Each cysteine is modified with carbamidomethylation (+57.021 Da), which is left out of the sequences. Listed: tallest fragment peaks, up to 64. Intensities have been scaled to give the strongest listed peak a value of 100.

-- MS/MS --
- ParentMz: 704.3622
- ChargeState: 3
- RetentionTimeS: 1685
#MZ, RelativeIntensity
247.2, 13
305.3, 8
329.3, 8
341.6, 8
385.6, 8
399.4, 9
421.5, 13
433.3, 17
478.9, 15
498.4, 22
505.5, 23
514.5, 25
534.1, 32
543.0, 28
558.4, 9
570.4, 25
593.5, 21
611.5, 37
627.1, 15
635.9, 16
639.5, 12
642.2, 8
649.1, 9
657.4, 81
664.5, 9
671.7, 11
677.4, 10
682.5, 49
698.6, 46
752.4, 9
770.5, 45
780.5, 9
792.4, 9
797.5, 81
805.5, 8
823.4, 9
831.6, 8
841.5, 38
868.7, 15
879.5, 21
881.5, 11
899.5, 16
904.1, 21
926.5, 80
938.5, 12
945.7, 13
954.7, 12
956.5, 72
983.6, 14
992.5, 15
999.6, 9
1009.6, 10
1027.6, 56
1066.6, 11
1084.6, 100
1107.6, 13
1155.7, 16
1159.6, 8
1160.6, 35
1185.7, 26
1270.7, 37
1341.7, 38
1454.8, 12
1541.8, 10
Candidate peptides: {"RLVEIADETGADAISHGATGK": 0.99}
Modified residues: none
Molecular formula: C88H147N27O33
Theoretical neutral mass: 2110.0655 Da
Error: -0.3 ppm
Explained intensity: 85%
Backbone bonds with an ion: 14 of 20
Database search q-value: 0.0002
Neutral mass: 2110.065 Da
Peaks accounted for: 1084.6 y12 or b10, 797.5 b7, 657.4 y7, 926.5 b8, 956.5 y10, 1027.6 y11 or b9, 682.5 b6, 698.6 p-H2O+++, 770.5 y8, 841.5 y9, 1341.7 b13, 611.5 b5, 1270.7 b12, 534.1 b10-H2O++ or y12-H2O++, 543.0 y12++ or b10++, 1185.7 y13, 570.4 y6, 514.5 y11++ or b9++, 505.5 y11-H2O++ or b9-H2O++, 498.4 b4, 593.5 y13++ or b5-H2O, 904.1 b18++, 433.3 y5, 1155.7 b11, 635.9 b12++, 478.9 y10++, 627.1 b12-H2O++, 868.7 b17++, 421.5 y9++, 945.7 b19-H2O++, 938.5 y10-H2O, 1454.8 b14, 639.5 y7-H2O, 954.7 b19++, 1066.6 y12-H2O or b10-H2O, 671.7 b13++, 1541.8 b15, 1009.6 b9-H2O or y11-H2O, 664.5 b6-H2O, 823.4 y9-H2O, 399.4 b7++, 780.5 b7-NH3, 999.6 a9, 752.4 y8-H2O, 305.3 y3, 329.3 y7++

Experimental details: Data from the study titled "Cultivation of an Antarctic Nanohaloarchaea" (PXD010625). Sample details: run type: fraction series; organism: Candidatus Nanohaloarchaeum antarcticus with Halorubrum lacusprofundi (enrichment co-culture); material: cells (whole cell protein extract); extract: SDS-PAGE gel slice, in-gel trypsin digest; fraction: gel slice below 52 kDa. Digestion: trypsin. Note that the instrument was Orbitrap Fusion Lumos. Fragments were measured at unit resolution, so match them within 0.5 m/z.